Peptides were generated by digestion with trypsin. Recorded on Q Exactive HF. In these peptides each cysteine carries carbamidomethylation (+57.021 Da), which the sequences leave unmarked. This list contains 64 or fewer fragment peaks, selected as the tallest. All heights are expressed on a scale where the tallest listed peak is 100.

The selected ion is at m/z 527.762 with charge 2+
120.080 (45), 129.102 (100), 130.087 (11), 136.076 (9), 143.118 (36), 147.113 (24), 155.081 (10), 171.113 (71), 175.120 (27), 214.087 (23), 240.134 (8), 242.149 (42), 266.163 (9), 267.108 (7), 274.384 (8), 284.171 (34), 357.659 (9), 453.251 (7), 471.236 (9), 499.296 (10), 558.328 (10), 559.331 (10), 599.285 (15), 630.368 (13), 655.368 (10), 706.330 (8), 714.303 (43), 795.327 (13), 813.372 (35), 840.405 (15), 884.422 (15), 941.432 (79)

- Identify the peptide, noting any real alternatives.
  LGAVDADEHK (confidence 0.99)

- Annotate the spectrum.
  * 129.10 = y1-H2O
* 941.43 = y9
* 171.11 = b2
* 714.30 = y6
* 242.15 = b3
* 143.12 = a2
* 813.37 = y7
* 284.17 = y2
* 147.11 = y1
* 884.42 = y8
* 599.29 = y5
* 130.09 = y1-NH3
* 357.66 = y6++
* 266.16 = y2-H2O
* 267.11 = int(EH)

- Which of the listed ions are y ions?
  y1, y2, y5, y6, y7, y8 and y9.

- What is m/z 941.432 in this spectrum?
  That's y9 at m/z 941.432, in other words the last 9 residues (GAVDADEHK), charge 1+.

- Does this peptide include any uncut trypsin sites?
  The peptide contains none.